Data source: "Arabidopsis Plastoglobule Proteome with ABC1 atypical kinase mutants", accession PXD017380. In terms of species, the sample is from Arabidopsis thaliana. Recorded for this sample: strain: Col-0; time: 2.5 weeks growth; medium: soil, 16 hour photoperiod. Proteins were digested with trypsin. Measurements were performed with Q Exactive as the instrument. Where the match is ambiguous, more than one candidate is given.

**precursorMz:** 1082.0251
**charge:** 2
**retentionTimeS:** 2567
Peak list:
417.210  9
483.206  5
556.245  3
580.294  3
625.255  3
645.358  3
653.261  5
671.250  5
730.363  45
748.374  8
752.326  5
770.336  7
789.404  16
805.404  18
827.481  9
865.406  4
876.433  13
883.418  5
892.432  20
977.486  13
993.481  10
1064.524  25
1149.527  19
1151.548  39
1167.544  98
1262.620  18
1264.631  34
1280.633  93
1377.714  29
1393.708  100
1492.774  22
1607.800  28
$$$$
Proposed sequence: TSYGFDVLLSSTSGP[Oxidation]AFNAGR
Chance of being right: 0.30
Measured neutral mass: 2162.036 Da
Fragment annotation: 556.25 b5; 653.26 b6-H2O; 748.37 y7; 752.33 b7-H2O; 770.34 b7; 805.40 y8; 865.41 b8-H2O; 883.42 b8; 892.43 y9; 993.48 y10; 1149.53 y12-H2O; 1167.54 y12; 1262.62 y13-H2O; 1280.63 y13; 1393.71 y14; 1492.77 y15; 1607.80 y16